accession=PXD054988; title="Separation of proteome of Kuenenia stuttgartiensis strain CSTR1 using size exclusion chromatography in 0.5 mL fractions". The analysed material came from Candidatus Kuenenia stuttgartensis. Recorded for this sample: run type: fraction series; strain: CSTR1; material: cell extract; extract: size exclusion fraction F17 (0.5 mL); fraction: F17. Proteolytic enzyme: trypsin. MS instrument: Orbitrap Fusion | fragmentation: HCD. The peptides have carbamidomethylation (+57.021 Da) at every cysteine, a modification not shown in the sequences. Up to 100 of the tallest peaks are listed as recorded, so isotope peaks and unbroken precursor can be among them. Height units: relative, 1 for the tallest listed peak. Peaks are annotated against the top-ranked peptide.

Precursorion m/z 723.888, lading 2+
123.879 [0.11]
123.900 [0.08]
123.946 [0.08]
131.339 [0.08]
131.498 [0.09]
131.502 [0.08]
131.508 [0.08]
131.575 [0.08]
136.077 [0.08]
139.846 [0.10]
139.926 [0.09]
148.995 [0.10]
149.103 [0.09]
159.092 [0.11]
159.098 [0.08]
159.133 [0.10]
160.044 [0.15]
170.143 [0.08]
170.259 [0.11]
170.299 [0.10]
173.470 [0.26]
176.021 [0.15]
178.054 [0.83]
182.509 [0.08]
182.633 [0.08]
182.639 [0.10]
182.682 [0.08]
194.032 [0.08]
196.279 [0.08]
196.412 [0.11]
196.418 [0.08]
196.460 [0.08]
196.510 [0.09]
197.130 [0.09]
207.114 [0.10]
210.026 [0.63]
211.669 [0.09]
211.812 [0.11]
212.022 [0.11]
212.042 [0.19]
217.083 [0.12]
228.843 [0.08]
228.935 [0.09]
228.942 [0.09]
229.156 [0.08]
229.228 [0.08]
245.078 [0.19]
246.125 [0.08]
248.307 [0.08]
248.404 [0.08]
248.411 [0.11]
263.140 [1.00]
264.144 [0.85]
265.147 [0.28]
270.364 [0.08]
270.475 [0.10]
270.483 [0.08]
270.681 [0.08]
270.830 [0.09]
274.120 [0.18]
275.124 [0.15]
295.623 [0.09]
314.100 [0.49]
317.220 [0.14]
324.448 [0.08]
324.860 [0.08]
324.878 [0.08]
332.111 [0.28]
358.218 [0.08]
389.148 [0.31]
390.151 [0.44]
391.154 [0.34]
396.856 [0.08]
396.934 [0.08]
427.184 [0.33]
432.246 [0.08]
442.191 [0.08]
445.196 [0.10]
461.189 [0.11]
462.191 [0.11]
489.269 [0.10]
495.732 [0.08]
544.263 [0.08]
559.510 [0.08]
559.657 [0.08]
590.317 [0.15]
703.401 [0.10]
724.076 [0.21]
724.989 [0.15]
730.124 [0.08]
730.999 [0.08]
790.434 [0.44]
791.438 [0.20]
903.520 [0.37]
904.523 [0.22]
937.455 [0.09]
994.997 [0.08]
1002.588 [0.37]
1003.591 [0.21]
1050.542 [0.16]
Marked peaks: 317.220 -> y3+ | 432.246 -> y4+ | 489.269 -> y5+ | 590.317 -> y6+ | 703.401 -> y7+ | 790.434 -> y8+ | 903.520 -> y9+ | 1002.588 -> y10+ | 245.078 -> b2+ | 332.111 -> b3+ | 445.196 -> b4+ | 544.263 -> b5+ | 314.100 -> b3-H2O+ | 427.184 -> b4-H2O+ | 217.083 -> a2+ | 791.438 -> y8+ isotope | 904.523 -> y9+ isotope | 1003.591 -> y10+ isotope
Top candidate: DESIVISITGN[+0.9840]GLK
Confidence: secure, 99%
Mods: deamidation on N11
Matched intensity: 25%
Protein match: Threonine synthase (thrC, Q1PUL7)
Residues: 375-388
Taxon: Kuenenia stuttgartiensis
Residues whose order the peaks leave open: D1-E2, G12-K14